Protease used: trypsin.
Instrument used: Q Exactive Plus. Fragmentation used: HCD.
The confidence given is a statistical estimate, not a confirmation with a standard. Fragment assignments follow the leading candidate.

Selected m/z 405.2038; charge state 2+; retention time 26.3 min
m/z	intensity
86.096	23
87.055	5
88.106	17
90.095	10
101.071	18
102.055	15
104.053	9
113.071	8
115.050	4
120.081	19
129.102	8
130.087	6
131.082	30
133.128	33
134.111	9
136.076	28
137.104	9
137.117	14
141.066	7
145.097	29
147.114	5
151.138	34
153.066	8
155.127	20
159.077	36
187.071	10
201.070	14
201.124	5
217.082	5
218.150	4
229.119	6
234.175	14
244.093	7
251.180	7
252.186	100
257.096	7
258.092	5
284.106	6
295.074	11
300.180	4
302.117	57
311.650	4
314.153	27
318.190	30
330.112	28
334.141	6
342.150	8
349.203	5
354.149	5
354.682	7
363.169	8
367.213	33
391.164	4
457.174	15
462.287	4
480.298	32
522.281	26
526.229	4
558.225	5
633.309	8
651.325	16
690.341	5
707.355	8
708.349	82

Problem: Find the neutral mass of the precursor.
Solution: Applying (m/z − 1.00728) × 2 yields 808.393 Da.

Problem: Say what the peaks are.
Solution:
y1 +K[Label:13C(6)15N(2)]	155.127
y2 +Y	318.190
y4 +GF	522.281
y5 +E	651.325
y6 +G	708.349
b2 +TG	159.077
y1-H2O	137.117
y2-H2O	300.180
y5-H2O	633.309
y6-H2O	690.341
b2-H2O	141.066
a2	131.082
internal-GEG	244.093
internal-EGF	334.141
internal-GEGF	391.164
Imm-E	102.055
Imm-F	120.081
Imm-Y	136.076

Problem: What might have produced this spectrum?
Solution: TGEGFYK[Label:13C(6)15N(2)], 0.90

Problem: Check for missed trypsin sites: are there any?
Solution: No missed cleavages.

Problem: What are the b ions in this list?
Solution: b2.

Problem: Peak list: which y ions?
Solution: y1, y2, y4, y5 and y6.